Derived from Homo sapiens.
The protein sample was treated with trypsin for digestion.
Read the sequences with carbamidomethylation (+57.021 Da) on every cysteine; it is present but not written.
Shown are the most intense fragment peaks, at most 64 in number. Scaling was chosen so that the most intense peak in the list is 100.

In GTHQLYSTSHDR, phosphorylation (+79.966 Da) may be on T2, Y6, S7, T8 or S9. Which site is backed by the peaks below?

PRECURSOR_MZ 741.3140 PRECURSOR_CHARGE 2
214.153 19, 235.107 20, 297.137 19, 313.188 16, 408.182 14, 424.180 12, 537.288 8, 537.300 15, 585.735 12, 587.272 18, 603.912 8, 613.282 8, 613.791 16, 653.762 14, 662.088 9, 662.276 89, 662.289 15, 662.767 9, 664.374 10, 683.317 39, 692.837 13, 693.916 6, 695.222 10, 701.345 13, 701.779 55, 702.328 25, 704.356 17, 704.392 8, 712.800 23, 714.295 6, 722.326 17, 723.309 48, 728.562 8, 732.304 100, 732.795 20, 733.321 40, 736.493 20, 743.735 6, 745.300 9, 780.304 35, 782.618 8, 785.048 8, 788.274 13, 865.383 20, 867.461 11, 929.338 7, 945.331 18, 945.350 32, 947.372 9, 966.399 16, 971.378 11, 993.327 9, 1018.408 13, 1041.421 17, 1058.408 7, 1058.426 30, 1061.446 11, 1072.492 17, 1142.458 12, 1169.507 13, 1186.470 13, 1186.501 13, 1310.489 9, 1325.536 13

Take y6 at 702.328 and b6 at 780.304: this evidence fits Y6 and not S7. Compatible with y6 at 702.328 and b6 at 780.304: Y6. Not compatible: T8. y6 at 702.328 and b6 at 780.304 can be matched with the modification on Y6, but not with it on S9. Answer: Y6 (GTHQLY[Phospho]STSHDR).

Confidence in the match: 99%
Labelled peaks:
- 537.288: b5
- 653.762: y10-NH3^2
- 662.276: y10^2
- 702.328: y6
- 712.800: y11^2
- 732.304: prec-H2O^2
- 732.795: prec-NH3^2
- 780.304: b6
- 945.350: y7
- 1041.421: y8-NH3
- 1058.426: y8
- 1186.501: y9